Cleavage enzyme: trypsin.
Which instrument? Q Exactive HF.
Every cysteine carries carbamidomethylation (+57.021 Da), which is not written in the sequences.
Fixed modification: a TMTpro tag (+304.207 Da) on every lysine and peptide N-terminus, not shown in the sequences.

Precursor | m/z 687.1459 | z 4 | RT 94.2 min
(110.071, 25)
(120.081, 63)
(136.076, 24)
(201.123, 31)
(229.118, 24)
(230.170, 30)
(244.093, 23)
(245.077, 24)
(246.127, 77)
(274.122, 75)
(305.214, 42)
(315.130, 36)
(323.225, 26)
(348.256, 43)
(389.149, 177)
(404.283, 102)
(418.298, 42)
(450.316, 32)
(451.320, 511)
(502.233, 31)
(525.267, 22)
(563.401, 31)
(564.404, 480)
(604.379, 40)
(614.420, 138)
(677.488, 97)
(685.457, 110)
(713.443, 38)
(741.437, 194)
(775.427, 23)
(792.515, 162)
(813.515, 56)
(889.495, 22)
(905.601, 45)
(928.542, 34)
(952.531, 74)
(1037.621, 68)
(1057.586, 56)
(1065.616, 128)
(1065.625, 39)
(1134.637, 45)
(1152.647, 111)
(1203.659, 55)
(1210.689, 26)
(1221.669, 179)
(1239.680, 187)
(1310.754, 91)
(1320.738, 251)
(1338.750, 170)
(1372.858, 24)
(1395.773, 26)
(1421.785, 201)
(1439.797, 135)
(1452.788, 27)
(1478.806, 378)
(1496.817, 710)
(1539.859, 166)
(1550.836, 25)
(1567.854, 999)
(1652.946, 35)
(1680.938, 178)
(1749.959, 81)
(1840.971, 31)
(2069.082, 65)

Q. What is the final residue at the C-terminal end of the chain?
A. K = lysine.

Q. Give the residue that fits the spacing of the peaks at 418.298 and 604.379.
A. Here the gap is 186.081, a match for tryptophan (W) with its residue mass of 186.079.

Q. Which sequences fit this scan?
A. IWHPNISSVTGAICLDILK
Conf.: 0.99

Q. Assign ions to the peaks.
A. y1 = 451.320 | y2 = 564.404 | y3 = 677.488 | y4 = 792.515 | y5 = 905.601 | y6 = 1065.625 | b1 = 418.298 | b2 = 604.379 | b3 = 741.437 | b5 = 952.531 | b6 = 1065.616 | b7 = 1152.647 | b8 = 1239.680 | b9 = 1338.750 | b10 = 1439.797 | b11 = 1496.817 | b12 = 1567.854 | b13 = 1680.938 | b14 = 1840.971 | b16 = 2069.082 | b7-H2O = 1134.637 | b8-H2O = 1221.669 | b9-H2O = 1320.738 | b10-H2O = 1421.785 | b11-H2O = 1478.806 | b12-NH3 = 1550.836 | b12-H2O^2 = 775.427 | a3 = 713.443 | a6 = 1037.621 | a9 = 1310.754 | a12 = 1539.859 | a13 = 1652.946 | int. IS = 201.123 | int. LD = 229.118 | int. IC-CO = 246.127 | int. IC = 274.122 | int. CLD = 389.149 | int. ICLD = 502.233 | imm H = 110.071 | tag ion = 305.214

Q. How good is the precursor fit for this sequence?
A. Calc. m/z 687.1459, error 0.0 ppm.

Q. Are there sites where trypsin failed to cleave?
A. No.

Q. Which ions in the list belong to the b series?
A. b1, b2, b3, b5, b6, b7, b8, b9, b10, b11, b12, b13, b14 and b16.